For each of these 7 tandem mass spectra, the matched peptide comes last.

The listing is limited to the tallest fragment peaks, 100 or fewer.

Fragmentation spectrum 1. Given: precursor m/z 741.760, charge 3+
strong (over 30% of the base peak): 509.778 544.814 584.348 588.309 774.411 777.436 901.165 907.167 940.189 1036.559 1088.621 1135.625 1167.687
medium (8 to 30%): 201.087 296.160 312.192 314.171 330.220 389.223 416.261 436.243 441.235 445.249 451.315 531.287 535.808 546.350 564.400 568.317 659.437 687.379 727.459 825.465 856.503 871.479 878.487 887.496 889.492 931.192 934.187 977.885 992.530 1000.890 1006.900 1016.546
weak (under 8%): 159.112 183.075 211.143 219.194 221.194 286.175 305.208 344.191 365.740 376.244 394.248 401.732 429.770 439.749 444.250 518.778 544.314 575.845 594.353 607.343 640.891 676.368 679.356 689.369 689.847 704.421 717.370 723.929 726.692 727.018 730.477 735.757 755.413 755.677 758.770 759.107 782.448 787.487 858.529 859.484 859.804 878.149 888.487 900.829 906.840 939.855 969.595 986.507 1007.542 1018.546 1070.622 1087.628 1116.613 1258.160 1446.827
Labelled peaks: 451.315 y1 +K(itraq8), 777.436 y4 +PND, 389.223 y4++, 878.487 y5 +T, 439.749 y5++, 1088.621 y7 +PL, 544.814 y7++, 594.353 y8++ +V, 825.465 y12++, 376.244 b1 +(itraq8)-A, 689.369 b4 +PTD, 889.492 b6 +IS, 1036.559 b7 +F, 1135.625 b8 +V, 1446.827 b11 +PLT, 1070.622 y7-H2O, 535.808 y7-H2O++, 871.479 b6-H2O, 1018.546 b7-H2O, 546.350 a3, 735.757 p-H2O+++, 312.192 internal-PLT
Proposed peptide: (itraq8)-APTDISFVPLTPNDK(itraq8)
How sure: secure
Formula: C87[13C]14H163N23[15N]2O30; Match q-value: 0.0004; Taxon: Phaeodactylum tricornutum

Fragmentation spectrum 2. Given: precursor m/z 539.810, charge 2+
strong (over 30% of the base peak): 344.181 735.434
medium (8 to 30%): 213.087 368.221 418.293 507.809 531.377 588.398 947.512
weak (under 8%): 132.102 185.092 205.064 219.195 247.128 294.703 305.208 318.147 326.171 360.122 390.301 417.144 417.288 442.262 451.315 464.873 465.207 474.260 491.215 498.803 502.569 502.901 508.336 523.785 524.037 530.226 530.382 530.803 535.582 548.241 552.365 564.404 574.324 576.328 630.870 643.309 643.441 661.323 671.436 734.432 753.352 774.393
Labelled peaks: 132.102 y1 +L, 247.128 y2 +D, 344.181 y3 +P, 491.215 y4 +M(ox), 548.241 y5 +G, 661.323 y6 +L, 418.293 b1 +(itraq8)-I, 531.377 b2 +L, 588.398 b3 +G, 735.434 b4 +M(ox), 947.512 b6 +PD, 326.171 y3-H2O, 530.226 y5-H2O, 643.309 y6-H2O, 671.436 b4-CH4SO, 390.301 a1, 507.809 p-CH4SO++, 530.803 p-H2O++, 185.092 internal-PD-CO, 205.064 internal-GM(ox), 213.087 internal-PD, 318.147 internal-LGM(ox), 360.122 internal-M(ox)PD, 417.144 internal-GM(ox)PD
Proposed peptide: (itraq8)-ILGM(ox)PDL
How sure: secure
Formula: C41[13C]7H83N10[15N]O14S; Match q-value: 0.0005; Taxon: Phaeodactylum tricornutum

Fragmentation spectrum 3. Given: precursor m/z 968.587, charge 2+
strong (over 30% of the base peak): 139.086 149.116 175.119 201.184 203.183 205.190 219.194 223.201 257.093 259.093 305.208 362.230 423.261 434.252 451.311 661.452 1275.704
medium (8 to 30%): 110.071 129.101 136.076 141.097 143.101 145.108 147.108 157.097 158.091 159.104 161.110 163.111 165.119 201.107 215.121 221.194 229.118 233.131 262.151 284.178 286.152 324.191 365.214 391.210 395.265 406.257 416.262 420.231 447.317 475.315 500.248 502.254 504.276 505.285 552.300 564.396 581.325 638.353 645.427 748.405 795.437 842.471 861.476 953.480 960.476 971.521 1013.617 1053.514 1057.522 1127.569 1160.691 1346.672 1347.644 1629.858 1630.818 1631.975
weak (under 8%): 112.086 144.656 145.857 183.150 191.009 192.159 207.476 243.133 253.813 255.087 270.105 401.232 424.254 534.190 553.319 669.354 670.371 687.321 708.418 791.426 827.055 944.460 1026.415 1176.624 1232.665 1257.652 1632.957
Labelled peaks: 451.311 y1 +K(itraq8), 564.396 y2 +L, 661.452 y3 +P, 434.252 b1 +(itraq8)-E, 581.325 b2 +F, 1013.617 b3 +K(itraq8), 1160.691 b4 +F, 1275.704 b5 +D, 638.353 b5++, 406.257 a1, 553.319 a2, 305.208 whole tag
Proposed peptide: (itraq8)-EFK(itraq8)FDPLK(itraq8)
How sure: secure
Formula: C71[13C]21H146N19[15N]3O22; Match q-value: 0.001; Taxon: Phaeodactylum tricornutum

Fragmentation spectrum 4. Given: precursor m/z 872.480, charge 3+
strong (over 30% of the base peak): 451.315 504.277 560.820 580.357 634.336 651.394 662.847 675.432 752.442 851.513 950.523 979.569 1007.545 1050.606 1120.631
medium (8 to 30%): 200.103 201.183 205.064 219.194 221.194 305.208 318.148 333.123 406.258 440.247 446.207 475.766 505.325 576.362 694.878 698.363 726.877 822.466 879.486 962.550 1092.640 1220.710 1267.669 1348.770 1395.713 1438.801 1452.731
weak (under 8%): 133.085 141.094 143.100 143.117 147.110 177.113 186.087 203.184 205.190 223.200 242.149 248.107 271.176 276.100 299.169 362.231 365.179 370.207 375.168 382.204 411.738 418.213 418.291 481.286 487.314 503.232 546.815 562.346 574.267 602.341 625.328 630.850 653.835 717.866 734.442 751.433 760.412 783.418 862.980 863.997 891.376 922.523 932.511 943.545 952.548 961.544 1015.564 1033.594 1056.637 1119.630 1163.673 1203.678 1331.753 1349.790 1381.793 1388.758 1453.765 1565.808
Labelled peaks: 451.315 y1 +K(itraq8), 580.357 y2 +E, 651.394 y3 +A, 752.442 y4 +T, 851.513 y5 +V, 979.569 y6 +Q, 1050.606 y7 +A, 1163.673 y8 +I, 1220.710 y9 +G, 1348.770 y11 +GA, 406.258 b1 +(itraq8)-T, 505.325 b2 +V, 576.362 b3 +A, 675.432 b4 +V, 822.466 b5 +M(ox), 879.486 b6 +G, 950.523 b7 +A, 1007.545 b8 +G, 1120.631 b9 +L, 1267.669 b10 +M(ox), 1395.713 b12 +GA, 1452.731 b13 +G, 1565.808 b14 +I, 562.346 y2-H2O, 962.550 y6-NH3, 481.286 y6-H2O++, 1203.678 y9-NH3, 602.341 y9-NH3++, 1331.753 y11-NH3, 487.314 b2-H2O, 932.511 b7-H2O, 943.545 b8-CH4SO, 1056.637 b9-CH4SO, 922.523 a7, 1092.640 a9, 186.087 internal-GAG, 200.103 internal-AQ, 205.064 internal-M(ox)G, 242.149 internal-AGL, 276.100 internal-M(ox)GA, 299.169 internal-AQV, 318.148 internal-AVM(ox), 333.123 internal-M(ox)GAG, 370.207 internal-GIAQ, 375.168 internal-AVM(ox)G
Proposed peptide: (itraq8)-TVAVM(ox)GAGLM(ox)GAGIAQVTAEK(itraq8)
How sure: secure
Formula: C98[13C]14H195N29[15N]2O35S2; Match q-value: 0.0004; Taxon: Phaeodactylum tricornutum

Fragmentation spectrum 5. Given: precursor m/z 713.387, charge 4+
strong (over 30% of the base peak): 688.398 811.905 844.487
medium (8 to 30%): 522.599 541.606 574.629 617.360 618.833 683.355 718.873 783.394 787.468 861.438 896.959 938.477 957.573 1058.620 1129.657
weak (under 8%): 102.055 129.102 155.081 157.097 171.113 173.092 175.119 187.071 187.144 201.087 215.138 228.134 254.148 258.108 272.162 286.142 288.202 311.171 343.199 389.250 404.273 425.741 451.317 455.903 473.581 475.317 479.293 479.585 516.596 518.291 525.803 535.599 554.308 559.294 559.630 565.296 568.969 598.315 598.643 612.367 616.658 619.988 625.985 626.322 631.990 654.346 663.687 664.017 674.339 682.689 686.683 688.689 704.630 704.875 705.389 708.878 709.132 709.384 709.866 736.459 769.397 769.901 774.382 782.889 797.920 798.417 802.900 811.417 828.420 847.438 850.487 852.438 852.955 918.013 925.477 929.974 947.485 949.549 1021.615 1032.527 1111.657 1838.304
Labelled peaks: 175.119 y1 +R, 288.202 y2 +L, 389.250 y3 +T, 518.291 y4 +E, 617.360 y5 +V, 688.398 y6 +A, 787.468 y7 +V, 844.487 y8 +G, 957.573 y9 +I, 479.293 y9++, 1058.620 y10 +T, 1129.657 y11 +A, 475.317 b2 +(itraq8)-VA, 850.487 b5 +HHT, 425.741 b5++, 949.549 b6 +V, 525.803 b7++ +T, 554.308 b8++ +G, 618.833 b9++ +E, 683.355 b10++ +E, 455.903 b10+++, 718.873 b11++ +A, 479.585 b11+++, 783.394 b12++ +E, 522.599 b12+++, 811.905 b13++ +G, 541.606 b13+++, 861.438 b14++ +V, 574.629 b14+++, 896.959 b15++ +A, 947.485 b16++ +T, 631.990 b16+++, 1032.527 b18++ +IG, 688.689 b18+++, 709.866 b11-H2O++, 774.382 b12-H2O++, 802.900 b13-H2O++, 852.438 b14-H2O++, 938.477 b16-H2O++, 708.878 p-H2O++++, 709.132 p-NH3++++, 129.102 internal-GV-CO, 155.081 internal-AT-H2O, 157.097 internal-GV, 171.113 internal-VA, 173.092 internal-AT, 187.071 internal-GE, 187.144 internal-TI-CO, 201.087 internal-EA, 215.138 internal-TI, 228.134 internal-GVA, 254.148 internal-VAT-H2O, 258.108 internal-AEG, 272.162 internal-VAT, 343.199 internal-ATIG, 102.055 imm E, 709.384 p-NH3++++ isotope
Proposed peptide: (itraq8)-VAHHTVTGEEAEGVATIGVAVETLR
How sure: secure
Formula: C116[13C]7H204N35[15N]O41; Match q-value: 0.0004; Taxon: Phaeodactylum tricornutum

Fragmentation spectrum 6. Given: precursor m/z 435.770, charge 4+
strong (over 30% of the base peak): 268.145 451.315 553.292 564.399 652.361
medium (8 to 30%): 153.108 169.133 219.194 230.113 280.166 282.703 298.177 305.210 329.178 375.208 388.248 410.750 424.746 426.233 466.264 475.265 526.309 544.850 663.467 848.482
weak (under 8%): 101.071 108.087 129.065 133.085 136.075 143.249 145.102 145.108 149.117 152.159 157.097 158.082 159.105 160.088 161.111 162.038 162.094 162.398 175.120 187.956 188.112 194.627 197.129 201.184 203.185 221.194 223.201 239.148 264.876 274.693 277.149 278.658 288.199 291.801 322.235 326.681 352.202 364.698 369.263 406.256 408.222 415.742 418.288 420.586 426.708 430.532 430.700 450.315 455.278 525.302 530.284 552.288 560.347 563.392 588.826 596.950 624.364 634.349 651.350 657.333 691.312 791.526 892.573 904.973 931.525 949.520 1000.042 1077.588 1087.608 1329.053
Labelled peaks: 451.315 y1 +K(itraq8), 564.399 y2 +L, 282.703 y2++, 663.467 y3 +V, 791.526 y4 +Q, 892.573 y5 +T, 544.850 y7++ +PV, 406.256 b1 +(itraq8)-T, 553.292 b2 +M(ox), 652.361 b3 +V, 848.482 b5 +PV, 949.520 b6 +T, 1077.588 b7 +Q, 634.349 b3-H2O, 931.525 b6-H2O, 525.302 a2, 624.364 a3, 169.133 internal-VP-CO, 197.129 internal-VP, 230.113 internal-TQ, 280.166 internal-PVT-H2O, 298.177 internal-PVT, 329.178 internal-VTQ, 426.233 internal-PVTQ, 101.071 imm Q, 305.210 whole tag
Proposed peptide: (itraq8)-TM(ox)VPVTQVLK(itraq8)
How sure: secure
Formula: C64[13C]14H138N18[15N]2O21S; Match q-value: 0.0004; Taxon: Phaeodactylum tricornutum

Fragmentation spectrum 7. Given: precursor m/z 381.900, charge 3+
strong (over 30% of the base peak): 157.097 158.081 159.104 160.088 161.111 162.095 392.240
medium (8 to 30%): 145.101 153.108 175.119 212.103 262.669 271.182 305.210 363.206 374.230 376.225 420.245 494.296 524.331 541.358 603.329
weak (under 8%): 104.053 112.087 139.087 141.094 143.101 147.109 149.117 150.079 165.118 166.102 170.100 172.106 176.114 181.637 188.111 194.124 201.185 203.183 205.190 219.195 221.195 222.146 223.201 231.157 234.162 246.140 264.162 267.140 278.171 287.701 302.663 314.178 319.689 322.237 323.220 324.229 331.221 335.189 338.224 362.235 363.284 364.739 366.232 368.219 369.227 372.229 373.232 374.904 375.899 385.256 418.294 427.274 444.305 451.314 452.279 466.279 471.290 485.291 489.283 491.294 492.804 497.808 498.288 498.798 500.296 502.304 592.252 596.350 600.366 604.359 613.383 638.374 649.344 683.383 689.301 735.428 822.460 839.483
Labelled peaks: 175.119 y1 +R, 331.221 y2 +R, 444.305 y3 +L, 541.358 y4 +P, 271.182 y4++, 392.240 b1 +(itraq8)-S, 485.291 b6++, 427.274 y3-NH3, 524.331 y4-NH3, 262.669 y4-NH3++, 638.374 y5-NH3, 319.689 y5-NH3++, 735.428 y6-NH3, 368.219 y6-NH3++, 471.290 b2-H2O, 375.899 p-H2O+++, 376.225 p-NH3+++, 112.087 imm R-NH3, 305.210 whole tag
Proposed peptide: (itraq8)-SPNPLRR
How sure: secure
Formula: C42[13C]7H86N17[15N]O13; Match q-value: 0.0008; Taxon: Phaeodactylum tricornutum

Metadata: This sample is of Phaeodactylum tricornutum origin. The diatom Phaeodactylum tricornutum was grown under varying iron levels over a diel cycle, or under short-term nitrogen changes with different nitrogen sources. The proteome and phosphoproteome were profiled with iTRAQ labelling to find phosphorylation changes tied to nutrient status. The proteins were cleaved with trypsin. For these measurements the instrument was LTQ Orbitrap Velos.